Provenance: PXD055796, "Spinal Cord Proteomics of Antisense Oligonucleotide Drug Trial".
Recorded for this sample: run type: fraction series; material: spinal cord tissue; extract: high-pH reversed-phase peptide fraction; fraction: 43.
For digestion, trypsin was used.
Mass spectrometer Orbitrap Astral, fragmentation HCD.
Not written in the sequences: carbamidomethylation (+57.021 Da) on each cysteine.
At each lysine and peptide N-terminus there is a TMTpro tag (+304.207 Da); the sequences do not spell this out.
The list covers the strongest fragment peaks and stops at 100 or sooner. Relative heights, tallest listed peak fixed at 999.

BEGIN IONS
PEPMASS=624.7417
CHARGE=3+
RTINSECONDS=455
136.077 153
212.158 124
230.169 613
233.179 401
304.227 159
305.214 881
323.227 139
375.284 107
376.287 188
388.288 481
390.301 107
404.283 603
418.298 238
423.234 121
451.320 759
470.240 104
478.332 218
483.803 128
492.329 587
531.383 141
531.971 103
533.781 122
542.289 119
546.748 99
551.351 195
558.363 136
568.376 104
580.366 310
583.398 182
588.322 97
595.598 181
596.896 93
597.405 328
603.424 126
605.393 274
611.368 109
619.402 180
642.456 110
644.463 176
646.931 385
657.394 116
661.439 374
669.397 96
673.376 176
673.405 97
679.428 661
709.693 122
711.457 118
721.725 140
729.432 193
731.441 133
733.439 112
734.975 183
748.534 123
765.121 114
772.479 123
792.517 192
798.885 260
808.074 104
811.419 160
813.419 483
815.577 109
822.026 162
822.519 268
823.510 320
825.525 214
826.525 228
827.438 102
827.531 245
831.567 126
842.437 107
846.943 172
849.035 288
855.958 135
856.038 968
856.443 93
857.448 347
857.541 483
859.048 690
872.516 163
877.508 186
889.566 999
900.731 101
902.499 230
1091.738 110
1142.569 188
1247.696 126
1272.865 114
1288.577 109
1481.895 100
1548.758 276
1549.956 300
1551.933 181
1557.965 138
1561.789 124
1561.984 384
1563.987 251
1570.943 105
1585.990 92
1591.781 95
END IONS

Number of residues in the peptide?
8 amino acid residues.

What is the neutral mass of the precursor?
1871.203 Da, obtained as 3 × (m/z − 1.00728).

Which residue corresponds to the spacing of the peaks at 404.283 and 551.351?
Observed difference: 147.068. Matching residue: phenylalanine (F). Residue mass: 147.068.

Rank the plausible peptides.
VFKPIVEK
Confidence in the match: 99%

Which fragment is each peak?
451.320: y1, 580.366: y2, 679.428: y3, 792.517: y4, 889.566: y5, 661.439: y6^2+, 734.975: y7^2+, 404.283: b1, 551.351: b2, 492.329: b3^2+, 597.405: b5^2+, 646.931: b6^2+, 711.457: b7^2+, 376.287: a1, 305.214: whole tag

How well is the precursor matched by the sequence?
Calc. m/z 624.7428, error -1.8 ppm.